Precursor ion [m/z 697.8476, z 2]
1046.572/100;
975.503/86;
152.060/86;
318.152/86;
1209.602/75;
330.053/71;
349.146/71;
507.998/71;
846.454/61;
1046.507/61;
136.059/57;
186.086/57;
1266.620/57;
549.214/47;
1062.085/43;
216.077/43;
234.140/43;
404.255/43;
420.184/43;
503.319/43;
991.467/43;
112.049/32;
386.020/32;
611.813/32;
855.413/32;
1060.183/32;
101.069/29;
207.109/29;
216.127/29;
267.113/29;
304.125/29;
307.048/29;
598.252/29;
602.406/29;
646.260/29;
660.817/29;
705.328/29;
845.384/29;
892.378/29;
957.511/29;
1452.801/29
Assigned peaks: 186.086 = b2, 349.146 = b3, 404.255 = y4, 420.184 = b4, 503.319 = y5, 846.454 = y8, 892.378 = b8, 975.503 = y9, 1209.602 = y11, 1266.620 = y12
Interpretation: (cam)-AGYAEDEVVAVSK - 0.90
Chemical formula: C60H95N15O23 | Mass error: +5.8 ppm | Cleavages seen: 7 of 12 | Source protein: Autonomous glycyl radical cofactor (grcA, P68067) | Organism: Escherichia coli

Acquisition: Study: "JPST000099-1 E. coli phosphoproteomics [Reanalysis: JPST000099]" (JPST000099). The biological source of the sample is Escherichia coli. Sample conditions: extract: phosphopeptide enrichment. Proteolysis: trypsin. Run on TripleTOF 5600.